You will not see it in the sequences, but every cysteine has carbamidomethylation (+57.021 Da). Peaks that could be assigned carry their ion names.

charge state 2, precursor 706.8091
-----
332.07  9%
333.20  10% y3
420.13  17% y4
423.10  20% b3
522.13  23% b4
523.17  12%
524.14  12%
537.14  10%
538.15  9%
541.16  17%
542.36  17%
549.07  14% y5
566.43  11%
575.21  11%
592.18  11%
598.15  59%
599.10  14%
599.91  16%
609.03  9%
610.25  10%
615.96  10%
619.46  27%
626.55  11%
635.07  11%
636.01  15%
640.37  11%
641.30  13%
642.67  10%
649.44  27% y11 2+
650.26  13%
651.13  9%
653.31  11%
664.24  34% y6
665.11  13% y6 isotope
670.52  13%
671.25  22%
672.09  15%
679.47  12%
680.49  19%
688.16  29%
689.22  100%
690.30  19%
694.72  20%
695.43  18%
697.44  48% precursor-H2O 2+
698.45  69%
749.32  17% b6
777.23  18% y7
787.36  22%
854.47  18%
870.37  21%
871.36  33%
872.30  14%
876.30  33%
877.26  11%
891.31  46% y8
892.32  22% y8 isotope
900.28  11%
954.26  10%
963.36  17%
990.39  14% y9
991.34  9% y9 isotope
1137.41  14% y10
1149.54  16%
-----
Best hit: DCFVNLDESASR
Confidence in the match: firm
Mods: only the fixed ones
Formula: C57H89N17O23S
Theoretical neutral mass: 1411.6038 Da
Precursor mass error: -0.1 ppm
Cleavages seen: 9 of 11
Precursor neutral mass: 1411.604 Da
Stretches of unproven order: A10-R12

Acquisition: Cleavage enzyme: trypsin. Ion dissociation was performed by CID. Low-resolution MS/MS; allow 0.5 m/z on fragment masses.